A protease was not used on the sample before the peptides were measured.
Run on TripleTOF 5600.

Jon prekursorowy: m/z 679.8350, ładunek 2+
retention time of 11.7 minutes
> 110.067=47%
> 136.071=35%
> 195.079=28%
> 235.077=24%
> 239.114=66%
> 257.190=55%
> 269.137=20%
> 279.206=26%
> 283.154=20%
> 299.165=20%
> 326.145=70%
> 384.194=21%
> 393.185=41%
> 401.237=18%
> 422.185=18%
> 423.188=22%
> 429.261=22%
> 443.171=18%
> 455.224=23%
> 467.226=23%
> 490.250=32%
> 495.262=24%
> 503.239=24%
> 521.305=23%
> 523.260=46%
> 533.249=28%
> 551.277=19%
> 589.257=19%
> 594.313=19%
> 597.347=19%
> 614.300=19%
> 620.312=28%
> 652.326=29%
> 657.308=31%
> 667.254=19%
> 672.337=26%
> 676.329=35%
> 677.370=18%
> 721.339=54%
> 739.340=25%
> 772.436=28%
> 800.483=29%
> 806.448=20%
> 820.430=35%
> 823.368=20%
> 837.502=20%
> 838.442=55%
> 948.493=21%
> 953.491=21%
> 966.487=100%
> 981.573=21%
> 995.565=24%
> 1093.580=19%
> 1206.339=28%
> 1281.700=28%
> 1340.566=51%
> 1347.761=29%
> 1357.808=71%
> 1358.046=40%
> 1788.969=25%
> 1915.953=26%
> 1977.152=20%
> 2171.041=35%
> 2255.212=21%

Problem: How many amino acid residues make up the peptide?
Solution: 13 residues.

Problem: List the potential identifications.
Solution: THSPAGTSVQNM(+15.99)L [99%]

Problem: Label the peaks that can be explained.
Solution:
y(3)	393.185
y(5)	620.312
b(2)	239.114
b(3)	326.145
b(4)	423.188
b(6)	551.277
b(7)	652.326
b(8)	739.340
b(9)	838.442
b(10)	966.487
b(12)++	614.300
y(4)-H2O	503.239
b(6)-H2O	533.249
b(8)-H2O	721.339
b(9)-H2O	820.430
b(10)-H2O	948.493
a(6)	523.260

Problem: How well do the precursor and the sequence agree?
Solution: Against the calculated m/z of 679.8221, the error is +19.0 ppm.

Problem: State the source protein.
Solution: Lysosomal acid lipase/cholesteryl ester hydrolase (LIPA, P38571), residues 282 to 294.

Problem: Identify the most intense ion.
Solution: You are looking at b(10) at m/z 966.487, which corresponds to the first 10 residues (THSPAGTSVQ), charge 1+.